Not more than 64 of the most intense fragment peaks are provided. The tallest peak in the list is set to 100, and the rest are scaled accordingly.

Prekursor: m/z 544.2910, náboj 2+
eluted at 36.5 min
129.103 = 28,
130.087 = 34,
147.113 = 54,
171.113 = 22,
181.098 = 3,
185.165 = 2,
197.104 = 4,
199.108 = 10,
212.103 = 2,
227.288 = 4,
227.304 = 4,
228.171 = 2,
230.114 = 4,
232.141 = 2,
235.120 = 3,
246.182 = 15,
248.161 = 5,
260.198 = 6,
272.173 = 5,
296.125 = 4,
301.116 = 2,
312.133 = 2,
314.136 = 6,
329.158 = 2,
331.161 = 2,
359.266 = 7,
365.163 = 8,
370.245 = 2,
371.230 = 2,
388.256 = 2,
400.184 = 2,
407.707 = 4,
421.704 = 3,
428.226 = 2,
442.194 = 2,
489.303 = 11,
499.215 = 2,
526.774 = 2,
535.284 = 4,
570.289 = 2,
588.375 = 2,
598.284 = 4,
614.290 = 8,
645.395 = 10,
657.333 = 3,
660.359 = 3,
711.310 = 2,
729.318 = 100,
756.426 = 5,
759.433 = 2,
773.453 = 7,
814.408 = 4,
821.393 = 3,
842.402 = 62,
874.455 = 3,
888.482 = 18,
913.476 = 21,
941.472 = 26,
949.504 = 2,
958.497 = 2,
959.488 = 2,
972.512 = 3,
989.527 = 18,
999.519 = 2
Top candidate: GRDVGEDLVK
Estimated confidence: 99%
Alternative assignments: n/a
Modified residues: none
Formula: C45H78N14O17
Theoretical neutral mass: 1086.5669 Da
Error: +0.5 ppm
Share of listed intensity explained: 67%
Cleavages seen: 7 of 9
Observed mass: 1086.567 Da
What each peak is:
mz,ion
729.32,b7
842.40,b8
147.11,y1
130.09,y1-NH3
129.10,y1-H2O
941.47,b9
913.48,a9
246.18,y2
614.29,b6
365.16,b7++
359.27,y3
814.41,a8
535.28,parent-H2O++
197.10,b2-NH3
874.46,y8
660.36,y6
421.70,b8++
329.16,b3
312.13,b3-NH3
759.43,y7
428.23,b4
228.17,y2-H2O
711.31,b7-H2O

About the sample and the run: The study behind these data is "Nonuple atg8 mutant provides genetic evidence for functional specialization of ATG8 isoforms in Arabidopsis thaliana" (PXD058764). Derived from Arabidopsis thaliana. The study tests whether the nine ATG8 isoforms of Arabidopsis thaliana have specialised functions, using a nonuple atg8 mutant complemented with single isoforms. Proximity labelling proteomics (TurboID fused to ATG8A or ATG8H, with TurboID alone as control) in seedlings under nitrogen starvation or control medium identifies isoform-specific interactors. Digestion protease: trypsin. Acquisition: HCD on Orbitrap Exploris 480.